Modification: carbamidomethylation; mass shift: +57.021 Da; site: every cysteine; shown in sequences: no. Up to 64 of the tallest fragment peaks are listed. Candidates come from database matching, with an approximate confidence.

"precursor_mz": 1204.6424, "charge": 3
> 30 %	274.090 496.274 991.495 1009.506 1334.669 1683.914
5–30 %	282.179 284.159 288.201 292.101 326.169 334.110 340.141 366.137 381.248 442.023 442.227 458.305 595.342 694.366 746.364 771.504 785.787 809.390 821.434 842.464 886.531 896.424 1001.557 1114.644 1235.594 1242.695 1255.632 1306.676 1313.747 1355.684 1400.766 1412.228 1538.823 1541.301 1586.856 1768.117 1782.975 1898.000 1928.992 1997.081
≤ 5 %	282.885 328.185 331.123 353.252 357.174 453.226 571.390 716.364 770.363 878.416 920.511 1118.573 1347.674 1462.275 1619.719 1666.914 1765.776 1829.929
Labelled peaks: 288.201 [y(2) +LR] | 458.305 [y(4) +GL] | 571.390 [y(5) +L] | 771.504 [y(7) +SL] | 886.531 [y(8) +D] | 1001.557 [y(9) +D] | 1114.644 [y(10) +L] | 1242.695 [y(11) +Q] | 1313.747 [y(12) +A] | 1400.766 [y(13) +S] | 1586.856 [y(15) +SV] | 1683.914 [y(16) +P] | 842.464 [y(16)++] | 1782.975 [y(17) +V] | 1898.000 [y(18) +D] | 1997.081 [y(19) +V] | 340.141 [b(3) +AMH] | 453.226 [b(4) +I] | 694.366 [b(6) +QL] | 809.390 [b(7) +D] | 896.424 [b(8) +S] | 1009.506 [b(9) +L] | 1235.594 [b(11) +PE] | 1334.669 [b(12) +V] | 716.364 [b(13)++ +P] | 1829.929 [b(17)] | 1928.992 [b(18) +V] | 878.416 [b(8)-H2O] | 991.495 [b(9)-H2O] | 1306.676 [a(12)] | 282.179 [PAL internal] | 284.159 [VPS internal] | 326.169 [PEV internal] | 328.185 [LVD internal] | 357.174 [QLD internal] | 381.248 [VPAL internal] | 442.227 [PSVSA internal] | 496.274 [PALVD internal] | 595.342 [PALVDV internal]
Candidates:
1. AMHIQLDSLPEVPALVDVPSVSAQLDDSLLGLLR | 90%
Chemical formula: C160H267N41O51S
Precursor error: -6.3 ppm
Explained intensity: 76%
Cleavages seen: 24 of 33
Precursor neutral mass: 3610.905 Da
Residues the ladder does not order: A1-H3, Q5-L6, P10-E11, A14-L15, S20-V21, S28-L29, G31-L32, L33-R34

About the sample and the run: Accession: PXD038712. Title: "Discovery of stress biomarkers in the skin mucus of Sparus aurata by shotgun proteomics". The biological material was derived from Sparus aurata. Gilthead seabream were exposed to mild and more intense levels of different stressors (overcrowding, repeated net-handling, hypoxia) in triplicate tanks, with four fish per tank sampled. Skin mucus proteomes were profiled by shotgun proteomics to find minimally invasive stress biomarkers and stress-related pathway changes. Sample details: material: skin mucus; treatment: hypoxia. Cleavage enzyme: trypsin. Acquisition was done on Q Exactive.